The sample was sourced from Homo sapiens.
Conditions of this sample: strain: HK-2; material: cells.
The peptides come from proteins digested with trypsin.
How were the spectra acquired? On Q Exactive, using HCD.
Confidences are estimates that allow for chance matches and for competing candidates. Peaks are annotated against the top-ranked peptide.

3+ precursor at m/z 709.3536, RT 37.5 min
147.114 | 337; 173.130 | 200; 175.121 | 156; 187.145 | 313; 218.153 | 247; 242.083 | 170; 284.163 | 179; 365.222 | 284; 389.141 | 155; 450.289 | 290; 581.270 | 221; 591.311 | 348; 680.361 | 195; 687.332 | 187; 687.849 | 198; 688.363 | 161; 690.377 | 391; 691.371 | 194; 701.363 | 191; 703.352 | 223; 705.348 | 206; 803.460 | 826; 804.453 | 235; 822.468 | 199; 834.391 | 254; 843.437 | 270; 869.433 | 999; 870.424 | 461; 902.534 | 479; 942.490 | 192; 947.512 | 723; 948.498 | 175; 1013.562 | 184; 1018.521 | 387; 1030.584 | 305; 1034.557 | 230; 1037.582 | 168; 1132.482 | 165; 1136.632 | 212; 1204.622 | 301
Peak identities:
147.11 → y1 +K
218.15 → y2 +A
365.22 → y3 +F
843.44 → y7
942.49 → y8 +V
869.43 → y15++
703.35 → prec-H2O+++
Ranked matches:
- EMKPGFYHGHVSYLDFAK, probability 90%
Modifications: none
Formula: C100H140N24O26S
Share of listed intensity explained: 22%
Protein: Heparan sulfate 2-O-sulfotransferase 1 (HS2ST1, Q7LGA3)
Residues: 133-150
Precursor neutral mass: 2125.039 Da
Stretches of unproven order: E1-K3, P4-H10, S12-D15